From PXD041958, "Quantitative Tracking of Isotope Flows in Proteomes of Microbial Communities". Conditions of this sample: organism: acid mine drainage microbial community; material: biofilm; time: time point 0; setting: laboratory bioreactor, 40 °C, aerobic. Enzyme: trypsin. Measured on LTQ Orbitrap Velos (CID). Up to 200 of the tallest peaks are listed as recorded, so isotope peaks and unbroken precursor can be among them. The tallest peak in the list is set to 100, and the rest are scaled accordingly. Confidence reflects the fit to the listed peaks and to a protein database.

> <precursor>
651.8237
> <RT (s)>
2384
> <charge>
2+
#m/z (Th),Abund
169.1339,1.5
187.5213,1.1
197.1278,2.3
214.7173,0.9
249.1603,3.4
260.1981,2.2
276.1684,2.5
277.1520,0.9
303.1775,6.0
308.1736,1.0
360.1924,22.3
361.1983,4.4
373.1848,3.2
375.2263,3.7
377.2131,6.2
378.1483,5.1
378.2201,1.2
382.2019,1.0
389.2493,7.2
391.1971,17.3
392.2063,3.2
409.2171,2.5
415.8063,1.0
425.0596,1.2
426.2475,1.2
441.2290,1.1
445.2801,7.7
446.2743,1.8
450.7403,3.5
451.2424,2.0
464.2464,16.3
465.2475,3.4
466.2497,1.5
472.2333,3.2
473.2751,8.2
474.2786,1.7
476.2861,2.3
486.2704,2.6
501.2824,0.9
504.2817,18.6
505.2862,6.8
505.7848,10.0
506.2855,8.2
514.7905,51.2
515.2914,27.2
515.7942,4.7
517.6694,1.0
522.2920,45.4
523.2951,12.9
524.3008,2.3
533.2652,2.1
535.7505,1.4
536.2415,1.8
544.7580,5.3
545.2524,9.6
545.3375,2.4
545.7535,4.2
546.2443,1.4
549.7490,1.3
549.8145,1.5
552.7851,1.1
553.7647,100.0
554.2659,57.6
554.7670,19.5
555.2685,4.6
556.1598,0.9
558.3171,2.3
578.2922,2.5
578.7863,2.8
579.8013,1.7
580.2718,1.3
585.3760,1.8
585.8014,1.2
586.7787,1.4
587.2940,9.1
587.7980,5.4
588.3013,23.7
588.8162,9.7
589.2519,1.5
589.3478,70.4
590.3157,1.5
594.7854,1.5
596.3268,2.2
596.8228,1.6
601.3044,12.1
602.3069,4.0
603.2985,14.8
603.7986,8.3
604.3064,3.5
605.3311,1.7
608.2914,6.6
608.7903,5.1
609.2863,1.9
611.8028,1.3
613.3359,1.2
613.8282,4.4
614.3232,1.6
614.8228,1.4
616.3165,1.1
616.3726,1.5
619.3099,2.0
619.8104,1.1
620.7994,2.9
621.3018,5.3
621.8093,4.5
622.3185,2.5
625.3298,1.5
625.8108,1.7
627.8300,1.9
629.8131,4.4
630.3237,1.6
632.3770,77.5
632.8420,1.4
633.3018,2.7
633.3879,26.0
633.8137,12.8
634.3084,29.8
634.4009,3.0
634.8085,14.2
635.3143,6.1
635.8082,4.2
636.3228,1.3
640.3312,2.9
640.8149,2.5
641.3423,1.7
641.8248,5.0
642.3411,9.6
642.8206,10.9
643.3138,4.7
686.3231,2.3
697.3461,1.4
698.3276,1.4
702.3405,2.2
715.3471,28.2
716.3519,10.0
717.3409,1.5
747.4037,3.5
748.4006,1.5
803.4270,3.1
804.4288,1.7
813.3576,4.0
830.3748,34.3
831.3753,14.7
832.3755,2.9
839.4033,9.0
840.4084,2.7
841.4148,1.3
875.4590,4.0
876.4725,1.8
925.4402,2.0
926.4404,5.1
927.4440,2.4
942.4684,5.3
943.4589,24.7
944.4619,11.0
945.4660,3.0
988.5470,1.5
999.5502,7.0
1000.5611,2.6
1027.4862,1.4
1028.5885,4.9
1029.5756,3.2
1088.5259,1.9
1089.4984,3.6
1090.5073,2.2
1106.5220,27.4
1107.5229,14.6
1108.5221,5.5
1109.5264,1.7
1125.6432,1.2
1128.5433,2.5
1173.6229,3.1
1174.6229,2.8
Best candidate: PVYLDNHSTTR
Reliability: 99%
Other contenders: none close
Modifications: none
Bond coverage: 9 of 10
Precursor neutral mass: 1301.633 Da
Annotated peaks:
a2: 169.13
b2: 197.13
internal YL-CO: 249.16
y2: 276.17
internal YL: 277.15
b3: 360.19
b3 isotope: 361.20
y3: 377.21
y3 isotope: 378.22
a4: 445.28
y4: 464.25
y4 isotope: 465.25
y4 2nd isotope: 466.25
y8^2+: 472.23
b4: 473.28
b4 isotope: 474.28
y9-H2O^2+: 544.76
y9-NH3^2+: 545.25
y9-NH3^2+ isotope: 545.75
y9^2+: 553.76
y9^2+ isotope: 554.27
y9^2+ 2nd isotope: 554.77
y9^2+ 3rd isotope: 555.27
b5: 588.30
y10-NH3^2+: 594.79
y5: 601.30
y5 isotope: 602.31
y10^2+: 603.30
y10^2+ isotope: 603.80
p-H2O^2+: 642.82
p-NH3^2+: 643.31
y6-NH3: 698.33
b6: 702.34
y6: 715.35
y6 isotope: 716.35
y7: 830.37
y7 isotope: 831.38
y7 2nd isotope: 832.38
b7: 839.40
b7 isotope: 840.41
b7 2nd isotope: 841.41
y8-H2O: 925.44
b8: 926.44
b8 isotope: 927.44
y8: 943.46
y8 isotope: 944.46
y8 2nd isotope: 945.47
b9: 1027.49
y9-NH3: 1089.50
y9-NH3 isotope: 1090.51
y9: 1106.52
y9 isotope: 1107.52
y9 2nd isotope: 1108.52
y9 3rd isotope: 1109.53